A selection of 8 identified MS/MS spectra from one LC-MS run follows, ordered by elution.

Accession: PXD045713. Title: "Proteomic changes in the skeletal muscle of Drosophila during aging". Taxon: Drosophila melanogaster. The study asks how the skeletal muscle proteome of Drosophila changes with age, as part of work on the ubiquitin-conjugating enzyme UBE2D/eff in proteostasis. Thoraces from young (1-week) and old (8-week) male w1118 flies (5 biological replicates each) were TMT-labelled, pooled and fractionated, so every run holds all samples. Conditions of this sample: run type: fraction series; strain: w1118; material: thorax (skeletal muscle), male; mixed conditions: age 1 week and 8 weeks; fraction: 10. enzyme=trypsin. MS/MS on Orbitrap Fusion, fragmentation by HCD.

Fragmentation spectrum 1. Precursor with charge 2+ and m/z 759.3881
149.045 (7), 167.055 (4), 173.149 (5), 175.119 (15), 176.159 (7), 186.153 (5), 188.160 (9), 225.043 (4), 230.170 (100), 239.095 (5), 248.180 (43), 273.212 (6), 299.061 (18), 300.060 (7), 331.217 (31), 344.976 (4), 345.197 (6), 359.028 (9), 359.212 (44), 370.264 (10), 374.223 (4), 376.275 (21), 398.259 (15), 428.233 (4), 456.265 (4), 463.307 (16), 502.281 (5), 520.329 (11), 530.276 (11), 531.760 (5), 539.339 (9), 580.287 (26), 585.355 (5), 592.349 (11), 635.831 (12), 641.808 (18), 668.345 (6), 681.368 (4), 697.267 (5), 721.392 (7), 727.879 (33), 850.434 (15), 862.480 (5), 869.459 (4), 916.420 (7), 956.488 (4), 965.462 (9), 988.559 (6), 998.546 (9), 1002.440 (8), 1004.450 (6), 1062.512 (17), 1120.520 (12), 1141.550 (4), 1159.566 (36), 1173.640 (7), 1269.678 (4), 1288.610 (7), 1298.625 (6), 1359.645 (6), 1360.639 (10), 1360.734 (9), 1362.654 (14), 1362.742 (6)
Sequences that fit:
* [+229.1629]-EPPDEEESK[+229.1629] | 99%
Calculated mass: 1516.7663 Da
Peak identities:
149.045 7 ?
167.055 4 ?
173.149 5 ?
175.119 15 ?
176.159 7 ?
186.153 5 ?
188.160 9 ?
225.043 4 ?
230.170 100 intact tag
239.095 5 ?
248.180 43 ?
273.212 6 ?
299.061 18 ?
300.060 7 ?
331.217 31 a_1
344.976 4 ?
345.197 6 ?
359.028 9 ?
359.212 44 b_1
370.264 10 ?
374.223 4 ?
376.275 21 y_1
398.259 15 ?
428.233 4 ?
456.265 4 b_2
463.307 16 y_2
502.281 5 ?
520.329 11 ?
530.276 11 ?
531.760 5 y_7^2
539.339 9 ?
580.287 26 y_8^2
585.355 5 ?
592.349 11 y_3
635.831 12 ?
641.808 18 ?
668.345 6 b_4
681.368 4 ?
697.267 5 internal-PPDEEE
721.392 7 y_4
727.879 33 ?
850.434 15 y_5
862.480 5 ?
869.459 4 ?
916.420 7 ?
956.488 4 ?
965.462 9 y_6
988.559 6 ?
998.546 9 ?
1002.440 8 ?
1004.450 6 ?
1062.512 17 y_7
1120.520 12 ?
1141.550 4 y_8-18
1159.566 36 y_8
1173.640 7 ?
1269.678 4 ?
1288.610 7 ?
1298.625 6 ?
1359.645 6 ?
1360.639 10 ?
1360.734 9 ?
1362.654 14 ?
1362.742 6 ?

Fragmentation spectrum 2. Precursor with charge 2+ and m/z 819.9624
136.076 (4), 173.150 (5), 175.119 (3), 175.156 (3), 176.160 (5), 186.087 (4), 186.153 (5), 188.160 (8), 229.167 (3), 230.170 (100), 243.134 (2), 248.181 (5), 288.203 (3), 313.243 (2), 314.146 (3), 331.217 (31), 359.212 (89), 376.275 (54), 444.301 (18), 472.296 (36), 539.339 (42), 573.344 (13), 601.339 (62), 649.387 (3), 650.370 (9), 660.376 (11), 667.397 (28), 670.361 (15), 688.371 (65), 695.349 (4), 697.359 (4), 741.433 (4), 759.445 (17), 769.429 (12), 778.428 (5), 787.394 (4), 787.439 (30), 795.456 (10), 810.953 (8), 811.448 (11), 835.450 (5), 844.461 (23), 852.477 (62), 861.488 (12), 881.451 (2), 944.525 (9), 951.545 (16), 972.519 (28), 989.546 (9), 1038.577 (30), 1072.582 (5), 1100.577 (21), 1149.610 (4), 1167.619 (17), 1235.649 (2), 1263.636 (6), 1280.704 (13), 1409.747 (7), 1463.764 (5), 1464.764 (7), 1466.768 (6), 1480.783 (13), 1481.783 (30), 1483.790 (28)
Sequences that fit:
* [+229.1629]-EIESVGQQYK[+229.1629] | 99%
Calculated mass: 1637.9030 Da
Peak identities:
136.076 4 immonium Y
173.150 5 ?
175.119 3 ?
175.156 3 ?
176.160 5 ?
186.087 4 internal-GQ
186.153 5 ?
188.160 8 ?
229.167 3 ?
230.170 100 intact tag
243.134 2 internal-IE
248.181 5 ?
288.203 3 ?
313.243 2 ?
314.146 3 internal-GQQ
331.217 31 a_1
359.212 89 b_1
376.275 54 y_1
444.301 18 a_2
472.296 36 b_2
539.339 42 y_2
573.344 13 a_3
601.339 62 b_3
649.387 3 y_3-18
650.370 9 y_3-17
660.376 11 a_4
667.397 28 y_3
670.361 15 b_4-18
688.371 65 b_4
695.349 4 ?
697.359 4 ?
741.433 4 ?
759.445 17 a_5
769.429 12 b_5-18
778.428 5 y_4-17
787.394 4 ?
787.439 30 b_5
795.456 10 y_4
810.953 8 precursor-18^2
811.448 11 precursor-17^2
835.450 5 y_5-17
844.461 23 b_6
852.477 62 y_5
861.488 12 ?
881.451 2 ?
944.525 9 a_7
951.545 16 y_6
972.519 28 b_7
989.546 9 ?
1038.577 30 y_7
1072.582 5 a_8
1100.577 21 b_8
1149.610 4 y_8-18
1167.619 17 y_8
1235.649 2 a_9
1263.636 6 b_9
1280.704 13 y_9
1409.747 7 ?
1463.764 5 ?
1464.764 7 ?
1466.768 6 ?
1480.783 13 ?
1481.783 30 ?
1483.790 28 ?

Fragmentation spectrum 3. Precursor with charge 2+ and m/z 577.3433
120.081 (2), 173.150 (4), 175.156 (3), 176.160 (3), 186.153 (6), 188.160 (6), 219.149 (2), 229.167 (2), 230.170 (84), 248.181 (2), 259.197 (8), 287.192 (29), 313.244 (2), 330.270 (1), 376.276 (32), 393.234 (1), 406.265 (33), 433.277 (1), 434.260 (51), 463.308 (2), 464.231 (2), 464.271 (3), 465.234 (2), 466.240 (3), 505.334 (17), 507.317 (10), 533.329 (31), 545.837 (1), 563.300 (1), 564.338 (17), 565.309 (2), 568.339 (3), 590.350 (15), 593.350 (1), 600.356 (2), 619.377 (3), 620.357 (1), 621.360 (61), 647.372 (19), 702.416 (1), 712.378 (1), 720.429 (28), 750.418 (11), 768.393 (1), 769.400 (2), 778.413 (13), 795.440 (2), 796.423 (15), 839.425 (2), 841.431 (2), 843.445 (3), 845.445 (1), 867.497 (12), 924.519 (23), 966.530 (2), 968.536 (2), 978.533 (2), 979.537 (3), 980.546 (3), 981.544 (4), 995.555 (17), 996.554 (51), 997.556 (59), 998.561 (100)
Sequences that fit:
* [+229.1629]-GFVGGMK[+229.1629] | 99%
Calculated mass: 1152.6731 Da
Peak identities:
120.081 2 immonium F
173.150 4 ?
175.156 3 ?
176.160 3 ?
186.153 6 ?
188.160 6 ?
219.149 2 ?
229.167 2 ?
230.170 84 intact tag
248.181 2 ?
259.197 8 a_1
287.192 29 b_1
313.244 2 ?
330.270 1 ?
376.276 32 y_1
393.234 1 ?
406.265 33 a_2
433.277 1 ?
434.260 51 b_2
463.308 2 ?
464.231 2 ?
464.271 3 ?
465.234 2 ?
466.240 3 ?
505.334 17 a_3
507.317 10 y_2
533.329 31 b_3
545.837 1 ?
563.300 1 ?
564.338 17 y_3
565.309 2 ?
568.339 3 precursor-18^2
590.350 15 b_4
593.350 1 ?
600.356 2 ?
619.377 3 a_5
620.357 1 ?
621.360 61 y_4
647.372 19 b_5
702.416 1 ?
712.378 1 ?
720.429 28 y_5
750.418 11 a_6
768.393 1 ?
769.400 2 ?
778.413 13 b_6
795.440 2 ?
796.423 15 ?
839.425 2 ?
841.431 2 ?
843.445 3 ?
845.445 1 ?
867.497 12 y_6
924.519 23 ?
966.530 2 ?
968.536 2 ?
978.533 2 ?
979.537 3 ?
980.546 3 ?
981.544 4 ?
995.555 17 ?
996.554 51 ?
997.556 59 ?
998.561 100 ?

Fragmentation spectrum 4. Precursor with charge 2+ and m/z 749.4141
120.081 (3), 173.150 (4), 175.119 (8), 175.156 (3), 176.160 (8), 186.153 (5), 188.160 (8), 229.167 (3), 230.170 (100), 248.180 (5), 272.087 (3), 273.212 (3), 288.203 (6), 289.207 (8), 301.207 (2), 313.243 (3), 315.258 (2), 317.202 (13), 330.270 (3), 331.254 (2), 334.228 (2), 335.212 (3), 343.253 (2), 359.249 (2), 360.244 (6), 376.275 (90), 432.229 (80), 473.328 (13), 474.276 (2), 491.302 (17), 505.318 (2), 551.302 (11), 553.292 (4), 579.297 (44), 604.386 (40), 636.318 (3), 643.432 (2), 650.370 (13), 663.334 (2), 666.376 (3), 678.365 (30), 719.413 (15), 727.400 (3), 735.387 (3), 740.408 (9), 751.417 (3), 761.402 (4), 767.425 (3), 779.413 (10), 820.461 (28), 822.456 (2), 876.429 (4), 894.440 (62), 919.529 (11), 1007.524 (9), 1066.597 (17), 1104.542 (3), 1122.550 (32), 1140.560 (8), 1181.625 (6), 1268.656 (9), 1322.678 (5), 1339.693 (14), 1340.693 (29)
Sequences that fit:
* [+229.1629]-SDFVTDLDK[+229.1629] | 99%
Calculated mass: 1496.8128 Da
Peak identities:
120.081 3 immonium F
173.150 4 ?
175.119 8 ?
175.156 3 ?
176.160 8 ?
186.153 5 ?
188.160 8 ?
229.167 3 ?
230.170 100 intact tag
248.180 5 ?
272.087 3 ?
273.212 3 ?
288.203 6 ?
289.207 8 a_1
301.207 2 ?
313.243 3 ?
315.258 2 ?
317.202 13 b_1
330.270 3 ?
331.254 2 ?
334.228 2 ?
335.212 3 ?
343.253 2 ?
359.249 2 y_1-17
360.244 6 ?
376.275 90 y_1
432.229 80 b_2
473.328 13 ?
474.276 2 y_2-17
491.302 17 y_2
505.318 2 ?
551.302 11 a_3
553.292 4 ?
579.297 44 b_3
604.386 40 y_3
636.318 3 ?
643.432 2 ?
650.370 13 a_4
663.334 2 ?
666.376 3 ?
678.365 30 b_4
719.413 15 y_4
727.400 3 ?
735.387 3 ?
740.408 9 precursor-18^2
751.417 3 a_5
761.402 4 b_5-18
767.425 3 ?
779.413 10 b_5
820.461 28 y_5
822.456 2 ?
876.429 4 b_6-18
894.440 62 b_6
919.529 11 y_6
1007.524 9 b_7
1066.597 17 y_7
1104.542 3 b_8-18
1122.550 32 b_8
1140.560 8 ?
1181.625 6 y_8
1268.656 9 ?
1322.678 5 ?
1339.693 14 ?
1340.693 29 ?

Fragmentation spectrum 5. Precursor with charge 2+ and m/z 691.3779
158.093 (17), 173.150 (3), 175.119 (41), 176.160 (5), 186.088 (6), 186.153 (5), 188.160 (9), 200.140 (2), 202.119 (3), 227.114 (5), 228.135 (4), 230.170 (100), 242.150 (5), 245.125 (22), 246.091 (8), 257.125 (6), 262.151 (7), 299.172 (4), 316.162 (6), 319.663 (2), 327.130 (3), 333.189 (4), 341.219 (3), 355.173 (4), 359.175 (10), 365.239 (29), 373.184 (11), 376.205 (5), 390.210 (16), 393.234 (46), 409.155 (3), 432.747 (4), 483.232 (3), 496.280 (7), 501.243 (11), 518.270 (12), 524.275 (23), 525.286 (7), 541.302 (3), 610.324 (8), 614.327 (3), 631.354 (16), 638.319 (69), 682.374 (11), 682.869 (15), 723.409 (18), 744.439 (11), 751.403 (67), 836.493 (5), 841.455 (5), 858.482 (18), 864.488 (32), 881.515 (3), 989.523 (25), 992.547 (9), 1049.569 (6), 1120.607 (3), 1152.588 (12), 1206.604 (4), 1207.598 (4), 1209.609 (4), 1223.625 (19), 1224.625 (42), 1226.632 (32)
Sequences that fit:
* [+229.1629]-YMNLLQGASR | 99%
Calculated mass: 1380.7387 Da
Peak identities:
158.093 17 y_1-17
173.150 3 ?
175.119 41 y_1
176.160 5 ?
186.088 6 internal-QG
186.153 5 ?
188.160 9 ?
200.140 2 internal-NL-28
202.119 3 ?
227.114 5 ?
228.135 4 internal-NL
230.170 100 intact tag
242.150 5 internal-LQ
245.125 22 y_2-17
246.091 8 internal-MN
257.125 6 internal-QGA
262.151 7 y_2
299.172 4 internal-LQG
316.162 6 y_3-17
319.663 2 ?
327.130 3 ?
333.189 4 y_3
341.219 3 internal-NLL
355.173 4 ?
359.175 10 internal-MNL
365.239 29 a_1
373.184 11 y_4-17
376.205 5 ?
390.210 16 y_4
393.234 46 b_1
409.155 3 ?
432.747 4 ?
483.232 3 ?
496.280 7 a_2
501.243 11 y_5-17
518.270 12 y_5
524.275 23 b_2
525.286 7 ?
541.302 3 ?
610.324 8 a_3
614.327 3 y_6-17
631.354 16 y_6
638.319 69 b_3
682.374 11 precursor-18^2
682.869 15 precursor-17^2
723.409 18 a_4
744.439 11 y_7
751.403 67 b_4
836.493 5 a_5
841.455 5 y_8-17
858.482 18 y_8
864.488 32 b_5
881.515 3 ?
989.523 25 y_9
992.547 9 b_6
1049.569 6 b_7
1120.607 3 b_8
1152.588 12 ?
1206.604 4 ?
1207.598 4 ?
1209.609 4 ?
1223.625 19 ?
1224.625 42 ?
1226.632 32 ?

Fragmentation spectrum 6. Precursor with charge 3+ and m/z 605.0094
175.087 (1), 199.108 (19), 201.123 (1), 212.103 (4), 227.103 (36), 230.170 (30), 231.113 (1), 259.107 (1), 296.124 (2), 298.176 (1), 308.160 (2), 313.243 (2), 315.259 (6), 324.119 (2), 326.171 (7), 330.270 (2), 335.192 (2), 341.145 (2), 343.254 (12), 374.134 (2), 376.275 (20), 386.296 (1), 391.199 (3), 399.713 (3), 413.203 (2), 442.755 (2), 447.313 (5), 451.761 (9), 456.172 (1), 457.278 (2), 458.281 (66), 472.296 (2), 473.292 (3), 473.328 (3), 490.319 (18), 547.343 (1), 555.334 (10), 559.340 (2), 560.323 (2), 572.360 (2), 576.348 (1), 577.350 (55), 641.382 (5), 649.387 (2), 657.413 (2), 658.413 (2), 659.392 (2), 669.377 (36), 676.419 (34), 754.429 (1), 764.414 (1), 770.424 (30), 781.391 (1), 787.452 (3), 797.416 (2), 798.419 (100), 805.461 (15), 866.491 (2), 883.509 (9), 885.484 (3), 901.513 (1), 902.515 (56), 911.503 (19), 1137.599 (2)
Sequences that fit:
* [+229.1629]-IDPNEIPEVSNK[+229.1629] | 99%
Calculated mass: 1812.0035 Da
Peak identities:
175.087 1 ?
199.108 19 internal-PE-28
201.123 1 ?
212.103 4 internal-PN
227.103 36 internal-PE
230.170 30 intact tag
231.113 1 ?
259.107 1 ?
296.124 2 ?
298.176 1 ?
308.160 2 internal-PEV-18
313.243 2 ?
315.259 6 a_1
324.119 2 ?
326.171 7 internal-PEV
330.270 2 ?
335.192 2 ?
341.145 2 internal-PNE
343.254 12 b_1
374.134 2 ?
376.275 20 y_1
386.296 1 ?
391.199 3 ?
399.713 3 ?
413.203 2 internal-PEVS
442.755 2 y_6-18^2
447.313 5 ?
451.761 9 y_6^2
456.172 1 internal-DPNE
457.278 2 ?
458.281 66 b_2
472.296 2 ?
473.292 3 y_2-17
473.328 3 ?
490.319 18 y_2
547.343 1 ?
555.334 10 b_3
559.340 2 y_3-18
560.323 2 y_3-17
572.360 2 ?
576.348 1 ?
577.350 55 y_3
641.382 5 a_4
649.387 2 ?
657.413 2 ?
658.413 2 y_4-18
659.392 2 y_4-17
669.377 36 b_4
676.419 34 y_4
754.429 1 ?
764.414 1 ?
770.424 30 a_5
781.391 1 b_5-17
787.452 3 y_5-18
797.416 2 ?
798.419 100 b_5
805.461 15 y_5
866.491 2 ?
883.509 9 a_6
885.484 3 y_6-17
901.513 1 ?
902.515 56 y_6
911.503 19 b_6
1137.599 2 b_8

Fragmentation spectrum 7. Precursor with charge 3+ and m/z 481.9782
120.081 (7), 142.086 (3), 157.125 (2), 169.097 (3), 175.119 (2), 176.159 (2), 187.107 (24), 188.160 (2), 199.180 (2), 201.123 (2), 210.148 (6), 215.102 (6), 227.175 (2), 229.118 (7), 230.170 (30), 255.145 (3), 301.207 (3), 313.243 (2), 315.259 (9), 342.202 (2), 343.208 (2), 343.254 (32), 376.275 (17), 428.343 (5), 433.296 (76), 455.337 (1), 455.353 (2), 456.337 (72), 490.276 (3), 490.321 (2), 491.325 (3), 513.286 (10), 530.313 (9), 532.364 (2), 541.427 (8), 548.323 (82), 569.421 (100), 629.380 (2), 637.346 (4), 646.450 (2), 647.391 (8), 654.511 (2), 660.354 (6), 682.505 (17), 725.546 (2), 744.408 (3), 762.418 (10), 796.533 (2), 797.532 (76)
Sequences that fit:
* [+229.1629]-LLLIDVDGK[+229.1629] | 99%
Calculated mass: 1442.9114 Da
Peak identities:
120.081 7 ?
142.086 3 ?
157.125 2 ?
169.097 3 ?
175.119 2 ?
176.159 2 ?
187.107 24 internal-DV-28
188.160 2 ?
199.180 2 internal-LL-28
201.123 2 internal-ID-28
210.148 6 ?
215.102 6 internal-DV
227.175 2 internal-LL
229.118 7 internal-ID
230.170 30 intact tag
255.145 3 ?
301.207 3 ?
313.243 2 ?
315.259 9 a_1
342.202 2 internal-LID
343.208 2 ?
343.254 32 b_1
376.275 17 y_1
428.343 5 a_2
433.296 76 y_2
455.337 1 ?
455.353 2 ?
456.337 72 b_2
490.276 3 ?
490.321 2 ?
491.325 3 ?
513.286 10 ?
530.313 9 y_3-18
532.364 2 ?
541.427 8 a_3
548.323 82 y_3
569.421 100 b_3
629.380 2 y_4-18
637.346 4 ?
646.450 2 ?
647.391 8 y_4
654.511 2 a_4
660.354 6 ?
682.505 17 b_4
725.546 2 ?
744.408 3 y_5-18
762.418 10 y_5
796.533 2 ?
797.532 76 b_5

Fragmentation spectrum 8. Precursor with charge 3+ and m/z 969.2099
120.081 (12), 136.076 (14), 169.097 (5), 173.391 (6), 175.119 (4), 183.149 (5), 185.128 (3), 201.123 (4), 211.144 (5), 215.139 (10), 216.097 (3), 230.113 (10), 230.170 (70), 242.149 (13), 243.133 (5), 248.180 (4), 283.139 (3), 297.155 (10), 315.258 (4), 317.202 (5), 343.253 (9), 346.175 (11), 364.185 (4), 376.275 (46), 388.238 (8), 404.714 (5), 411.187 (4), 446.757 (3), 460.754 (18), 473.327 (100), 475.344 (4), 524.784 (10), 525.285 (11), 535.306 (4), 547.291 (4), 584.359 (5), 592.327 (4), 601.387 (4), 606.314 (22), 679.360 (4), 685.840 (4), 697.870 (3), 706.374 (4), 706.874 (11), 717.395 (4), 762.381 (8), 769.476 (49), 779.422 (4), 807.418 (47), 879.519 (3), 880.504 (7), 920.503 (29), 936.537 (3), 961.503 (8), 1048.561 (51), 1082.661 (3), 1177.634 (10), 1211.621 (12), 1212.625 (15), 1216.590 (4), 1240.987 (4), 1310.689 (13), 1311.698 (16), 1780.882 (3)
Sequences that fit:
* [+229.1629]-SAFGSQLQYVTLATQIAQPAQPK[+229.1629] | 99%
Calculated mass: 2904.6115 Da
Peak identities:
120.081 12 immonium F
136.076 14 immonium Y
169.097 5 internal-PA
173.391 6 ?
175.119 4 ?
183.149 5 ?
185.128 3 internal-LA
201.123 4 internal-VT
211.144 5 ?
215.139 10 internal-TL
216.097 3 internal-SQ
230.113 10 internal-TQ
230.170 70 intact tag
242.149 13 internal-QL
243.133 5 ?
248.180 4 ?
283.139 3 ?
297.155 10 internal-AQP
315.258 4 ?
317.202 5 b_1
343.253 9 ?
346.175 11 internal-YVT-18
364.185 4 internal-YVT
376.275 46 y_1
388.238 8 b_2
404.714 5 ?
411.187 4 ?
446.757 3 ?
460.754 18 ?
473.327 100 y_2
475.344 4 ?
524.784 10 ?
525.285 11 ?
535.306 4 b_3
547.291 4 ?
584.359 5 y_3-17
592.327 4 b_4
601.387 4 y_3
606.314 22 ?
679.360 4 b_5
685.840 4 ?
697.870 3 ?
706.374 4 ?
706.874 11 ?
717.395 4 ?
762.381 8 ?
769.476 49 y_5
779.422 4 a_6
807.418 47 b_6
879.519 3 ?
880.504 7 y_6-17
920.503 29 b_7
936.537 3 ?
961.503 8 ?
1048.561 51 b_8
1082.661 3 ?
1177.634 10 ?
1211.621 12 b_9
1212.625 15 b_9 13C
1216.590 4 ?
1240.987 4 ?
1310.689 13 b_10
1311.698 16 b_10 13C
1780.882 3 ?